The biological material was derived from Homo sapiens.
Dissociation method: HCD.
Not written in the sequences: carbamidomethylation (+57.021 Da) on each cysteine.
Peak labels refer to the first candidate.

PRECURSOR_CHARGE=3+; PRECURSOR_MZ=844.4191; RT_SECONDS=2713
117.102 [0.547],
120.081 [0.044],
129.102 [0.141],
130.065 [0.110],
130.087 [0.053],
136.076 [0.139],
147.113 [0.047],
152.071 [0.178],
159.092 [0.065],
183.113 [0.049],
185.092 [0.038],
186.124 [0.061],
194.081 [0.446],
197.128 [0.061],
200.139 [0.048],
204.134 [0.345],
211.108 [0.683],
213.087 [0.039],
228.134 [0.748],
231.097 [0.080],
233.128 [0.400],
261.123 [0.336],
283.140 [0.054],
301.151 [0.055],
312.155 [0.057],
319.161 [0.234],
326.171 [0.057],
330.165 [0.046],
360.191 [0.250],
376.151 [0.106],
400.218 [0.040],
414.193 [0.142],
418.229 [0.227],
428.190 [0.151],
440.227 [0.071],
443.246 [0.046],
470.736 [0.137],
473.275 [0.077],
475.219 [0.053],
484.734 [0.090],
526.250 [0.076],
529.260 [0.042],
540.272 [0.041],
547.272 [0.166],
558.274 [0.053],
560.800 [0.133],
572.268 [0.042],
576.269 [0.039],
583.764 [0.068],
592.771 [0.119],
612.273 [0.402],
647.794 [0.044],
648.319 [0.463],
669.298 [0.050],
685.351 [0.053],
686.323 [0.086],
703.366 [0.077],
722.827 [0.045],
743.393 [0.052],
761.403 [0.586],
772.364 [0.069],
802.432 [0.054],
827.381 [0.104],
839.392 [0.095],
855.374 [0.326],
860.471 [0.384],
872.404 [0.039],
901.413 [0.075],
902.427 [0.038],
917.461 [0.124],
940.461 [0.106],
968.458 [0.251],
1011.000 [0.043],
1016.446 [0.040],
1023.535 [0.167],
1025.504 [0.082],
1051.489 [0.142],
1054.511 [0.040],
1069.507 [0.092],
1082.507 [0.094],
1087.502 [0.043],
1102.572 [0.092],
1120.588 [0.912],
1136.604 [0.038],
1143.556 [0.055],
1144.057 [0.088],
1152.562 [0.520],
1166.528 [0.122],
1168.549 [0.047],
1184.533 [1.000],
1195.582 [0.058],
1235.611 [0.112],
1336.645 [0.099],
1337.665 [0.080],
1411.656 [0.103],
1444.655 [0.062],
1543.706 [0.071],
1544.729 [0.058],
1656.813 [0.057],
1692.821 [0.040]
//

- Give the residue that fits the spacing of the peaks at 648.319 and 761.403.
  The gap is 113.084, which matches leucine or isoleucine (L/I), residue mass 113.084.

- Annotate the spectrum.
  129.102 y1-H2O, 130.087 y1-NH3, 136.076 immonium Y, 147.113 y1, 159.092 immonium W, 185.092 int(DP-CO), 186.124 y2-H2O, 200.139 a2, 204.134 y2, 211.108 b2-NH3, 213.087 int(DP), 228.134 b2, 231.097 int(TE), 233.128 int(PY-CO), 261.123 int(PY), 301.151 y3-H2O, 312.155 int(LTD-H2O), 319.161 y3, 330.165 int(LTD), 360.191 int(PYV), 376.151 int(DPY), 400.218 y4-H2O, 418.229 y4, 440.227 int(PADR), 443.246 int(VLTE), 473.275 int(PYVL), 475.219 int(DPYV), 529.260 y5-H2O, 547.272 y5, 560.800 y10 2+, 612.273 int(PADRGD), 648.319 y6, 703.366 int(PYVLTE), 743.393 y7-H2O, 761.403 y7, 827.381 b15-H2O 2+, 839.392 b8, 860.471 y8, 1011.000 y18 2+, 1023.535 y9, 1054.511 a10, 1082.507 b10, 1102.572 y10-H2O, 1120.588 y10, 1143.556 y21-H2O 2+, 1144.057 y21-H2O 2+ isotope, 1152.562 y21 2+, 1195.582 b11, 1235.611 y11, 1411.656 b13

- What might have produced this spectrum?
  VQPADRGDGWLTDPYVLTEVDGK (99%)

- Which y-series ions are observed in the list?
  y1, y2, y3, y4, y5, y6, y7, y8, y9, y10, y11, y18 and y21.

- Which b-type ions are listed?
  b2, b8, b10, b11 and b13.